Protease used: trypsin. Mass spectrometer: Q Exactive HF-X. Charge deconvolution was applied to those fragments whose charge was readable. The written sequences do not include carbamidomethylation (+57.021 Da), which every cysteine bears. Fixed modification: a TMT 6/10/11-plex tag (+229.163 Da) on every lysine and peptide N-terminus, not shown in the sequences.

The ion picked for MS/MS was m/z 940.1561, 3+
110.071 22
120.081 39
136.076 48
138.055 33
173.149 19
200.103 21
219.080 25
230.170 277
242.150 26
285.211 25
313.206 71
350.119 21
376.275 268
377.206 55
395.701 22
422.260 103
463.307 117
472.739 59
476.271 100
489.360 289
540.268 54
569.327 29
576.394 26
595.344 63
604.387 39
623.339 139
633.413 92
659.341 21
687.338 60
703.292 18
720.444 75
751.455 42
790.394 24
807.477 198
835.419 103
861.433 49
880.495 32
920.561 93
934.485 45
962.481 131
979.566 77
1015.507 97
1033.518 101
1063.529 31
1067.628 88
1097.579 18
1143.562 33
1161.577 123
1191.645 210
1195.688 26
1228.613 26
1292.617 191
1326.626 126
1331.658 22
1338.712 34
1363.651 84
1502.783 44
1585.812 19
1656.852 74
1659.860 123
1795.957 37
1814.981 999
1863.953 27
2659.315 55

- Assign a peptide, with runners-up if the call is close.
  VAM(ox)QDATAQMAM(ox)LQFISSGLSK
Probability correct: 99%

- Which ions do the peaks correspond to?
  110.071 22 unassigned
120.081 39 F immonium
136.076 48 unassigned
138.055 33 unassigned
173.149 19 unassigned
200.103 21 unassigned
219.080 25 unassigned
230.170 277 whole tag
242.150 26 unassigned
285.211 25 unassigned
313.206 71 unassigned
350.119 21 internal-MAM(ox)
376.275 268 y1
377.206 55 unassigned
395.701 22 unassigned
422.260 103 unassigned
463.307 117 y2
472.739 59 unassigned
476.271 100 unassigned
489.360 289 unassigned
540.268 54 unassigned
569.327 29 unassigned
576.394 26 y3
595.344 63 unassigned
604.387 39 unassigned
623.339 139 unassigned
633.413 92 y4
659.341 21 unassigned
687.338 60 unassigned
703.292 18 unassigned
720.444 75 y5
751.455 42 unassigned
790.394 24 b5
807.477 198 y6
835.419 103 unassigned
861.433 49 b6
880.495 32 unassigned
920.561 93 y7
934.485 45 precursor-NH3+++
962.481 131 b7
979.566 77 unassigned
1015.507 97 b8-H2O
1033.518 101 b8
1063.529 31 unassigned
1067.628 88 y8
1097.579 18 b9-CH4SO
1143.562 33 b9-H2O
1161.577 123 b9
1191.645 210 unassigned
1195.688 26 y9
1228.613 26 b10-CH4SO
1292.617 191 b10
1326.626 126 unassigned
1331.658 22 unassigned
1338.712 34 unassigned
1363.651 84 b11
1502.783 44 unassigned
1585.812 19 unassigned
1656.852 74 unassigned
1659.860 123 unassigned
1795.957 37 unassigned
1814.981 999 unassigned
1863.953 27 unassigned
2659.315 55 unassigned

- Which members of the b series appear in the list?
  b5, b6, b7, b8, b9, b10 and b11.

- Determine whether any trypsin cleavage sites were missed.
  It has none.

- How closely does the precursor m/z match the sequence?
  The error is -0.6 ppm, given a calculated m/z of 940.1566.